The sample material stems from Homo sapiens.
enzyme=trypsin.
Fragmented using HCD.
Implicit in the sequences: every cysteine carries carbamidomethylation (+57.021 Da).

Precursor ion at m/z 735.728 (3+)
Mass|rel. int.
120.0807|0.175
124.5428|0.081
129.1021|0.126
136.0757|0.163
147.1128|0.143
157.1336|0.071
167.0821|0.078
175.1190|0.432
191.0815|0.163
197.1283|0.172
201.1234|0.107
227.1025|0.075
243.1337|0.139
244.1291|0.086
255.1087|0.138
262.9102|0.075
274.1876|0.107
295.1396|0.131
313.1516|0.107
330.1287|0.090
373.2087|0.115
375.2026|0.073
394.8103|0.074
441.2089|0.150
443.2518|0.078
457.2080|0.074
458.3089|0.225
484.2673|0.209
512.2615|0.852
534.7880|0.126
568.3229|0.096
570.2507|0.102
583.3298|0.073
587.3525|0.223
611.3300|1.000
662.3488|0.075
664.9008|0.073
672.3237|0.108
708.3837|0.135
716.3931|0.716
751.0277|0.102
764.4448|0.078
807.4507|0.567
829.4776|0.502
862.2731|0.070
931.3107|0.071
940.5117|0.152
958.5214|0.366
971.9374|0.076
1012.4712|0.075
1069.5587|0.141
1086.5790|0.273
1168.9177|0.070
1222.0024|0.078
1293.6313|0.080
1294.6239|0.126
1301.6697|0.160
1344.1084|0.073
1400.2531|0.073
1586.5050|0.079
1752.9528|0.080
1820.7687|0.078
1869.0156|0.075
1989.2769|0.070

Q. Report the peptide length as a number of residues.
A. Number of residues: 19.

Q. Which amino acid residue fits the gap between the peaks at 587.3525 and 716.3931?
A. Between the peaks lies a gap of 129.0406, matching glutamate (E), for which the residue mass is 129.0426.

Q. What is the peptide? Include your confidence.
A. [+43.0058]-FIAHVPVPSQQEIEEALVR (confidence 0.99)

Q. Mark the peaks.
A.
imm(F) 120.08
y1 175.12
b1 191.08
VP internal 197.13
EI internal 243.13
y2 274.19
PSQ-H2O internal 295.14
PSQ internal 313.15
EEA internal 330.13
b3 375.20
PSQQ internal 441.21
y4 458.31
a4 484.27
b4 512.26
y9-H2O^2+ 534.79
PSQQE internal 570.25
y5 587.35
b5 611.33
b6 708.38
y6 716.39
b7 807.45
y7 829.48
y8-H2O 940.51
y8 958.52
y9-NH3 1069.56
y9 1086.58
y11 1301.67

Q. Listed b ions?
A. b1, b3, b4, b5, b6 and b7.